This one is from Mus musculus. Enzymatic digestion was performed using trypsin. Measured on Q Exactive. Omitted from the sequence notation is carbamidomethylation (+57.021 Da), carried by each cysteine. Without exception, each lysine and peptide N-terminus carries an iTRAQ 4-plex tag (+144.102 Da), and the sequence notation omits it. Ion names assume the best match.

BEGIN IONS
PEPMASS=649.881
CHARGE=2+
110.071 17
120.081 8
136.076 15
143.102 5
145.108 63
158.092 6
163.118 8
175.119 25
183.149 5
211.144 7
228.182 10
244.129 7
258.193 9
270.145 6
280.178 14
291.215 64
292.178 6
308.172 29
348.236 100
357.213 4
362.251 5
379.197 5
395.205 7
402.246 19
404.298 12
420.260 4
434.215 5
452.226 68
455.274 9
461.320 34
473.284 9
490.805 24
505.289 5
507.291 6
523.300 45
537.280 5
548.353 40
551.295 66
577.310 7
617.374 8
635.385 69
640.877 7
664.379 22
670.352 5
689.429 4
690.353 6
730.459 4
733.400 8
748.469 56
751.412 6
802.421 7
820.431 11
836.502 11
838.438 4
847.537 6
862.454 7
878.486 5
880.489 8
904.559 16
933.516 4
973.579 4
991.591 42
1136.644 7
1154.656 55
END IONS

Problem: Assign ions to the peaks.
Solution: {"136.076": "immonium Y", "145.108": "whole tag", "244.129": "int. SGV", "280.178": "a1+", "291.215": "y1+", "308.172": "b1+", "348.236": "y2+", "357.213": "int. SGVL", "395.205": "b2+", "434.215": "b3-H2O+", "452.226": "b3+", "461.320": "y3+", "523.300": "a4+", "548.353": "y4+", "551.295": "b4+", "617.374": "y5-H2O+", "635.385": "y5+", "640.877": "precursor-H2O++", "664.379": "b5+", "730.459": "y6-H2O+", "733.400": "b6-H2O+", "748.469": "y6+", "751.412": "b6+", "820.431": "b7-H2O+", "838.438": "b7+", "847.537": "y7+", "904.559": "y8+", "933.516": "b8-H2O+", "973.579": "y9-H2O+", "991.591": "y9+"}

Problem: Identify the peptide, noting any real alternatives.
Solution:
#1 YSGVLSSIGK (confidence 99%)

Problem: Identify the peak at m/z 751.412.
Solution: The peak at m/z 751.412 is the ion b6+, which here means the first 6 residues (YSGVLS), charge 1+.

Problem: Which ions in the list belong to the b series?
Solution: b1, b2, b3, b4, b5, b6 and b7.

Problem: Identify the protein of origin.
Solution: Mitochondrial carrier homolog 1 (Mtch1, Q791T5), residues 233 to 242.

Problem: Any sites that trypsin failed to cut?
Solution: No site was missed.